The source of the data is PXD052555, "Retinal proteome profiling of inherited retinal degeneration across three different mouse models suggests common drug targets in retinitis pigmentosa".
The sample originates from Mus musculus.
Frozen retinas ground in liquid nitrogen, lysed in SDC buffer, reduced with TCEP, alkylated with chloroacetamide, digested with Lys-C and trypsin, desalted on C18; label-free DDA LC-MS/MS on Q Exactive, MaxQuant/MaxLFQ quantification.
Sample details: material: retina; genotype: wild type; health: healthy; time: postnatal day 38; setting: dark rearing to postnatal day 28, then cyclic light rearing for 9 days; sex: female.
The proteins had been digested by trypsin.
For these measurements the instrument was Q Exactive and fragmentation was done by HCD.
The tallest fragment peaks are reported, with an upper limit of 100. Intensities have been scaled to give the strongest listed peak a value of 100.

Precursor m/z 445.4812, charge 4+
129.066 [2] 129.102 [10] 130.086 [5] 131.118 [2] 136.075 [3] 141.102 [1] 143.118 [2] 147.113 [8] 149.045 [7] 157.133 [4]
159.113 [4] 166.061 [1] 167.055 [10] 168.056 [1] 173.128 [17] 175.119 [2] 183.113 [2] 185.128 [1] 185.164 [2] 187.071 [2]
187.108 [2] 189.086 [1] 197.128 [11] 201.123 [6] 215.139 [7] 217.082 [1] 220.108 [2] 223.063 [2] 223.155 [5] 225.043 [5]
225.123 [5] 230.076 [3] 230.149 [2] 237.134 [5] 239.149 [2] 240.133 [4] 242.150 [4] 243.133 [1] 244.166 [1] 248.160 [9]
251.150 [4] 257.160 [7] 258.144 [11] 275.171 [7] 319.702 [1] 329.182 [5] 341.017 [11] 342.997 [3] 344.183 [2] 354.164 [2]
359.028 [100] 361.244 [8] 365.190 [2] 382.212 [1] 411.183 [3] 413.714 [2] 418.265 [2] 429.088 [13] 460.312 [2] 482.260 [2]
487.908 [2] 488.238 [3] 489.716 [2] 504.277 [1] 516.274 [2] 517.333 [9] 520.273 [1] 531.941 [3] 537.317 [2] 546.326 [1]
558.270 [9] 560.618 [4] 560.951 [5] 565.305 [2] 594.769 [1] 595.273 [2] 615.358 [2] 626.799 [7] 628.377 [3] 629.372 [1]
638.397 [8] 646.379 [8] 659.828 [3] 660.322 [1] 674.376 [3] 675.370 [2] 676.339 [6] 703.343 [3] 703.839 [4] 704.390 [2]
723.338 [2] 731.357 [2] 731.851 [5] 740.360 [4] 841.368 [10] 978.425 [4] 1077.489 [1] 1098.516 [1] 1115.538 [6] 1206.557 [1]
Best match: VSLQVHPDRVEEDQK (confidence 0.99)
Modifications: none
Elemental formula: C75H123N23O27
Monoisotopic mass: 1777.8959 Da
Mass error: -0.1 ppm
Intensity explained: 21%
Cleavages seen: 8 of 14
Source protein: DnaJ homolog subfamily C member 9 (Dnajc9, Q91WN1)
Protein positions: 38-52
Organism: Mus musculus
Neutral mass: 1777.896 Da
Order taken from the database: P7-D13
Peak labels: 258.144 y2-NH3 | 129.102 y1-H2O | 558.270 y9++ | 147.113 y1 | 626.799 y10++ | 275.171 y2 | 257.160 y2-H2O | 676.339 y11++ | 1115.538 y9 | 731.851 y12-NH3++ | 130.086 y1-NH3 | 560.951 y14+++ 13C | 159.113 a2 | 560.618 y14+++ | 740.360 y12++ | 731.357 y12-H2O++ | 187.108 b2 | 1098.516 y9-NH3